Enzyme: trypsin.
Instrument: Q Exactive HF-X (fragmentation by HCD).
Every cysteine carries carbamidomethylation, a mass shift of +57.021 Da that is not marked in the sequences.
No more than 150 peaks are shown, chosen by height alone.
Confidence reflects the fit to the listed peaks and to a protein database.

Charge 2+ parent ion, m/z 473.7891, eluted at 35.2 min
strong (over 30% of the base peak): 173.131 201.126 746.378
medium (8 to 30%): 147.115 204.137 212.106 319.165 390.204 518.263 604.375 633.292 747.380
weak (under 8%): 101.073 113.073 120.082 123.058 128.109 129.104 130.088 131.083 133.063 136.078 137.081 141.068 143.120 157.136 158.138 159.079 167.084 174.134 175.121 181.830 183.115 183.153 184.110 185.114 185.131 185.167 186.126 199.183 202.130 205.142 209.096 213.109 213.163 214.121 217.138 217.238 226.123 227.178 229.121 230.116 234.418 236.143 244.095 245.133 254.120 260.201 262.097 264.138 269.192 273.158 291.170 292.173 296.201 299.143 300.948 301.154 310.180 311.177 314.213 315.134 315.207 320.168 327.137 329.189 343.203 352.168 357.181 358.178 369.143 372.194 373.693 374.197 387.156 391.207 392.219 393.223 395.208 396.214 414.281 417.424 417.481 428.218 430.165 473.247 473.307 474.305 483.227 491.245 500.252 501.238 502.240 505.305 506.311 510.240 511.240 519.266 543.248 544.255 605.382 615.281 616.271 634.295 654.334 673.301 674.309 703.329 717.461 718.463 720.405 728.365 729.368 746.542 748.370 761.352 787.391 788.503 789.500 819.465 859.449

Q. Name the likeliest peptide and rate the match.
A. GTAIVITSGK
Assignment confidence: 99%
Close rivals: none

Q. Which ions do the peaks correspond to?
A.
604.375: y6
204.137: y2
212.106: b3-H2O
147.115: y1
129.104: y1-H2O
505.305: y5
392.219: y4
717.461: y7
131.083: a2
141.068: b2-H2O
788.503: y8
291.170: y3
605.382: y6 M+1
159.079: b2
130.088: y1-NH3
230.116: b3
315.207: a4
789.500: y8 M+1
506.311: y5 M+1
718.463: y7 M+1
186.126: y2-H2O
393.223: y4 M+1
343.203: b4
292.173: y3 M+1
273.158: y3-H2O
205.142: y2 M+1
213.109: b3-H2O M+1